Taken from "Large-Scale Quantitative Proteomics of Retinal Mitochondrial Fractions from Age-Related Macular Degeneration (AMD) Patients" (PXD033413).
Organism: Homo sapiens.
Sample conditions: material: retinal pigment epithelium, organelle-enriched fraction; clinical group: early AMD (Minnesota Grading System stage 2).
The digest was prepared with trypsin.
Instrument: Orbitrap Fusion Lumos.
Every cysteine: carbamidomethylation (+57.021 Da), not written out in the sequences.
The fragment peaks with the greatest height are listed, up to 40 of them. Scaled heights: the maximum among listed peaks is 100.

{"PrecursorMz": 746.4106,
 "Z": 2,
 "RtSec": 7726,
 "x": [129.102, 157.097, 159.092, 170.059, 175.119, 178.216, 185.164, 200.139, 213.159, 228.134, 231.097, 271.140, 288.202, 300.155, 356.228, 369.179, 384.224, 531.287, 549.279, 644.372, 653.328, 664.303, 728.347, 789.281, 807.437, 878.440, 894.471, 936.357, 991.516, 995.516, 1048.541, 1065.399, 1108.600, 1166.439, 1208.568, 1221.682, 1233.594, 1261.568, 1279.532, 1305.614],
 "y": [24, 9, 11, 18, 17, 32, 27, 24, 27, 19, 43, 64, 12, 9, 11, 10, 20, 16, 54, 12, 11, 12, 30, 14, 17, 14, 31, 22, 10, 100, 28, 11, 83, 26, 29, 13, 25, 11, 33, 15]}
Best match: GVNILTSYINELR - 0.99
Modified residues: none
Chemical formula: C66H110N18O21
Calculated monoisotopic mass: 1490.8093 Da
Precursor mass error: -1.8 ppm
Matched intensity: 48%
Backbone bonds with an ion: 10 of 12
Taxon: Homo sapiens
Neutral mass: 1490.807 Da
Peaks accounted for: 175.119 -> y1+ | 288.202 -> y2+ | 531.287 -> y4+ | 644.372 -> y5+ | 807.437 -> y6+ | 894.471 -> y7+ | 995.516 -> y8+ | 1108.600 -> y9+ | 1221.682 -> y10+ | 157.097 -> b2+ | 271.140 -> b3+ | 384.224 -> b4+ | 129.102 -> a2+ | 356.228 -> a4+ | 200.139 -> internal-NI-CO | 228.134 -> internal-NI